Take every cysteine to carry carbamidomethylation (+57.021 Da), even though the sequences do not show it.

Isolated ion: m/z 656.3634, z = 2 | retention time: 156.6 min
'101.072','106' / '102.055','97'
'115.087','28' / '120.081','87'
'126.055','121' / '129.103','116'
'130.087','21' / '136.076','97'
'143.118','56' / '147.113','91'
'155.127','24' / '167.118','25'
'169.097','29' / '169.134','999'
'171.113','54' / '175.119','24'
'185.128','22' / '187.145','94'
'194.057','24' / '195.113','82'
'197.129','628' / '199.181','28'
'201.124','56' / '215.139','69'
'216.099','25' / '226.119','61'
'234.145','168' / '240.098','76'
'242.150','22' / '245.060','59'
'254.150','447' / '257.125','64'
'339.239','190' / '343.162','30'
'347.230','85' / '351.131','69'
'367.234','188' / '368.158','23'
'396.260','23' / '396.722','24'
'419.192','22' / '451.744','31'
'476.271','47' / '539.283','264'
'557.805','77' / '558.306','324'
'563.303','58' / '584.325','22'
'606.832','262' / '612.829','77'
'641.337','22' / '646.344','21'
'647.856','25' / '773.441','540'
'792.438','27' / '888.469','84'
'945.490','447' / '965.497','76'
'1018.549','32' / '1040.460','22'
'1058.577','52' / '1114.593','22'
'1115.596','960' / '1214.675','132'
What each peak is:
147.113,y1
234.145,y2
347.230,y3
476.271,y4
563.303,y5
773.441,y7
888.469,y8
945.490,y9
1058.577,y10
1115.596,y11
558.306,y11²⁺
1214.675,y12
197.129,b2
254.150,b3
367.234,b4
539.283,b6
965.497,b10
129.103,y1-H2O
130.087,y1-NH3
169.134,a2
339.239,a4
143.118,internal GL-CO
171.113,internal GL
201.124,internal LS
343.162,internal GLGD
102.055,imm E
Top candidate: PVGLGDPLSEISK - firm, 99%
Formula: C58H98N14O20
Monoisotopic mass: 1310.7082 Da
Intensity explained: 76%
Species: Homo sapiens
Observed mass: 1310.712 Da
Order not fixed by the main ion series: P7-L8

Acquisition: The sample was taken from Homo sapiens. Recorded for this sample: material: cells; strain: 143B.TK- and its rho0 derivative (mixed); method: SILAC labelling, Q Exactive; silac mix: rho0 cells versus parental 143B.TK- cells. MS2 fragmentation method: HCD.